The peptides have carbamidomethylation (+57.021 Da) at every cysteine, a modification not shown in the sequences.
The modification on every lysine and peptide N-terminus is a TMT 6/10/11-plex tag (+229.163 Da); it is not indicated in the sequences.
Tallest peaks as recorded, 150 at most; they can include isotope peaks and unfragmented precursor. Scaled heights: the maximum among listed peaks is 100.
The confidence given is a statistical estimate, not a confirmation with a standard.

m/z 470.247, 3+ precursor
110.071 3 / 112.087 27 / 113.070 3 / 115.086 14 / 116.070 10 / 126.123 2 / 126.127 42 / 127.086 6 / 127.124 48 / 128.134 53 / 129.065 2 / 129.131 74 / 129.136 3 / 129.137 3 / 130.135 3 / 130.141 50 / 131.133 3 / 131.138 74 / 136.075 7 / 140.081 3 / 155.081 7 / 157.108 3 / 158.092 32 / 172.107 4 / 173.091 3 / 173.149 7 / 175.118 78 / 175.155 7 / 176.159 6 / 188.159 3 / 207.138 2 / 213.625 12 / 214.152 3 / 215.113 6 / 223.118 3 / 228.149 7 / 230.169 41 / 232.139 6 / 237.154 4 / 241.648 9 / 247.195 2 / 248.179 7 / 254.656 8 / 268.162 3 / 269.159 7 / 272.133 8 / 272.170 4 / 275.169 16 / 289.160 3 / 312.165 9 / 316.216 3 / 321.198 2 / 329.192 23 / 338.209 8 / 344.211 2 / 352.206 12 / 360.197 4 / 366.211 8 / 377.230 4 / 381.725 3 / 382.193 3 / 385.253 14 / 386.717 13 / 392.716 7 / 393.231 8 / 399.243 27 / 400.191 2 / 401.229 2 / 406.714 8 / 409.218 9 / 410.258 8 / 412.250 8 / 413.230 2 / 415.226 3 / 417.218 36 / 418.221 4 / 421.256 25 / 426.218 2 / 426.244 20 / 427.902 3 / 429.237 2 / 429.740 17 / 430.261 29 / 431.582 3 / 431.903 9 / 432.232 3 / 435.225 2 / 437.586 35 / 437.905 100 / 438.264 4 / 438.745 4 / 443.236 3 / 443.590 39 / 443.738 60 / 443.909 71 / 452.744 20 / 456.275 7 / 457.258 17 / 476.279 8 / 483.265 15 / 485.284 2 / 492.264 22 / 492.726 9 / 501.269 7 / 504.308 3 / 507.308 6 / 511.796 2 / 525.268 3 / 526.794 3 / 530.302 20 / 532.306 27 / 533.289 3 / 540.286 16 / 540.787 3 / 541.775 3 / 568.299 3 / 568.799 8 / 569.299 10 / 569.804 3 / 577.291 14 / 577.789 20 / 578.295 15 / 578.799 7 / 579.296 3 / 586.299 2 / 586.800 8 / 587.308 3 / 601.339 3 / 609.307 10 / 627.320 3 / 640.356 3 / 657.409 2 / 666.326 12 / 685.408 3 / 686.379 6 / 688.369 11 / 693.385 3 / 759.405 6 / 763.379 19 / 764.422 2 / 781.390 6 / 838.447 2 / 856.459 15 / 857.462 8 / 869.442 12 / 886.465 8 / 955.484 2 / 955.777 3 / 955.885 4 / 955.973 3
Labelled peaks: 175.118 y1; 232.139 y2; 289.160 y3; 360.197 y4; 417.218 y5; 530.302 y6; 601.339 y7; 688.369 y8; 759.405 y9; 856.459 y10; 525.268 b8^2; 157.108 y1-H2O; 158.092 y1-NH3; 215.113 y2-NH3; 272.133 y3-NH3; 400.191 y5-NH3; 838.447 y10-H2O; 228.149 b2-H3PO4^2; 476.279 b8-H3PO4^2; 511.796 b9-H3PO4^2; 437.586 precursor-H3PO4^3; 112.087 R-NH3 immonium; 230.169 cleaved tag; 126.123 reporter ion; 126.127 reporter ion; 127.124 reporter ion; 128.134 reporter ion; 129.131 reporter ion; 129.136 reporter ion; 129.137 reporter ion; 130.135 reporter ion; 130.141 reporter ion; 131.133 reporter ion; 131.138 reporter ion; 418.221 y5 M+1; 857.462 y10 M+1
Match: S(ph)RPASALGAGGR [0.99]
Chemical formula: C52[13C]4H99N19[15N]O20P; Calculated mass: 1407.7187 Da; Intensity explained: 40%; Cleavages seen: 10 of 11; Protein's organism: Chlamydomonas reinhardtii; Precursor neutral mass: 1407.719 Da; Residues whose order the peaks leave open: S1-R2

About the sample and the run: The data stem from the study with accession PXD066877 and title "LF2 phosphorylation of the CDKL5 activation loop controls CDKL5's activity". The biological source of the sample is Chlamydomonas reinhardtii. Recorded for this sample: method: TMT 6-plex, Q Exactive Plus. The proteins were cleaved with trypsin. The method of fragmentation was HCD.